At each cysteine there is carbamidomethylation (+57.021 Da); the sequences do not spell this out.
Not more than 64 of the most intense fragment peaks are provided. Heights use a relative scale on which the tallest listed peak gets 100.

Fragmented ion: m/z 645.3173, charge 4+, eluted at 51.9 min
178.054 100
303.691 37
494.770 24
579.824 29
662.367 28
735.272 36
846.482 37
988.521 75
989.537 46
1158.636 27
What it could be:
1. GDFDHYPEQAFLGIGGLEDLEKK (uncertain)
Fragment assignments: 494.77 y9²⁺, 579.82 y11²⁺, 735.27 b6, 988.52 y9, 1158.64 y11

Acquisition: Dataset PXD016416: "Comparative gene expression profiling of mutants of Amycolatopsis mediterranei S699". The sample material stems from Amycolatopsis mediterranei S699. Experimental condition: material: cells. The proteins underwent trypsin digestion. The data come from Q Exactive.